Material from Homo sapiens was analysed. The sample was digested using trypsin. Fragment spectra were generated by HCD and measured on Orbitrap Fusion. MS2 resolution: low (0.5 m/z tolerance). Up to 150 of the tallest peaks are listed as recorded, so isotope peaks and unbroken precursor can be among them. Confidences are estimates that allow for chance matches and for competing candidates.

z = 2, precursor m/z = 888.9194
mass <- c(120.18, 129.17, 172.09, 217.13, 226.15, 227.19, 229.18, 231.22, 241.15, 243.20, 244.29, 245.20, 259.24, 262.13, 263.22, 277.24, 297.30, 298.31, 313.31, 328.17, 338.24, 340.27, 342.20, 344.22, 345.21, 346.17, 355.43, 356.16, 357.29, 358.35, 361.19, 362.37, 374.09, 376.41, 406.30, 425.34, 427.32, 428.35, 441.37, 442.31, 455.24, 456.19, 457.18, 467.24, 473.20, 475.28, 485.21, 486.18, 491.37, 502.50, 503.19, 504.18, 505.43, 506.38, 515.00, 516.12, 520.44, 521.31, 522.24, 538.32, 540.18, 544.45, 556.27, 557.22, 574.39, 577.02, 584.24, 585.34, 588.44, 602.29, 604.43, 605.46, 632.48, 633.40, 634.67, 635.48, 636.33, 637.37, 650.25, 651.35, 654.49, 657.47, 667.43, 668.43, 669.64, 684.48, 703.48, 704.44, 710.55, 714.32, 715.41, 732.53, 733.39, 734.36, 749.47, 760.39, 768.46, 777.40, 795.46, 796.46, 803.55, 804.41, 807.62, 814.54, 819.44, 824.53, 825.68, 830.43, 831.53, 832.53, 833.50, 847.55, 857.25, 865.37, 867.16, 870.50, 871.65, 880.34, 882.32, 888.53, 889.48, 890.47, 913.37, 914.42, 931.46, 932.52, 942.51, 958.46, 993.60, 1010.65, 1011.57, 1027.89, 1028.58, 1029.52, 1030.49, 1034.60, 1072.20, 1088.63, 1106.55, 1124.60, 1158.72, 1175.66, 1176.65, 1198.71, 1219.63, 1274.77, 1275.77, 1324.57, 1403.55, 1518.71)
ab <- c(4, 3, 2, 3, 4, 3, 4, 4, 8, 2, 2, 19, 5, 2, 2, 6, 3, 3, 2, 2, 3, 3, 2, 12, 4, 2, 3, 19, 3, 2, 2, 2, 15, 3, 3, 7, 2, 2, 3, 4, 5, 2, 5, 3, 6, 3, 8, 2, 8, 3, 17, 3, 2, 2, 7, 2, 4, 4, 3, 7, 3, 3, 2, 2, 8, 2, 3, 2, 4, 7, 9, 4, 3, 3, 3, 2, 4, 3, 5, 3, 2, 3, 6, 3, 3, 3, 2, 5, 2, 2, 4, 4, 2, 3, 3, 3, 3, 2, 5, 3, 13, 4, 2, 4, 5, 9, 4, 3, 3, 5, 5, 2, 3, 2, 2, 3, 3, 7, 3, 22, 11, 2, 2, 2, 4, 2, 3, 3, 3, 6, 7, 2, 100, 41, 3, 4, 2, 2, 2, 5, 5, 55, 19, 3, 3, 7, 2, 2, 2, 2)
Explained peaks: 362.37 (y3 +QSK); 491.37 (y4 +E); 604.43 (y5 +L); 732.53 (y6 +Q); 803.55 (y7 +A); 931.46 (y8 +Q); 1028.58 (y9 +P); 1175.66 (y10 +F); 1274.77 (y11 +V); 1518.71 (y13 +DE); 824.53 (y14^2+ +E); 259.24 (b2 +EE); 374.09 (b3 +D); 503.19 (b4 +E); 602.29 (b5 +V); 129.17 (y1-H2O); 217.13 (y2-NH3); 344.22 (y3-H2O); 715.41 (y6-NH3); 1010.65 (y9-H2O); 1011.57 (y9-NH3); 241.15 (b2-H2O); 356.16 (b3-H2O); 485.21 (b4-H2O); 584.24 (b5-H2O); 231.22 (a2); 475.28 (a4); 120.18 (imm. F); 357.29 (b3-H2O isotope); 486.18 (b4-H2O isotope); 504.18 (b4 isotope); 605.46 (y5 isotope); 733.39 (y6 isotope); 804.41 (y7 isotope); 932.52 (y8 isotope); 1029.52 (y9 isotope); 1176.65 (y10 isotope); 1275.77 (y11 isotope)
Putative IDs:
#1 EEDEVFPQAQLEQSK, 99%
Calculated monoisotopic mass: 1775.8214 Da
Precursor error: +1.6 ppm
Explained intensity: 51%
Bonds covered: 12 of 14
Source protein: Tetratricopeptide repeat protein 36 (TTC36, A6NLP5)
Organism: Homo sapiens
Neutral mass: 1775.824 Da
Residues whose order the peaks leave open: Q13-K15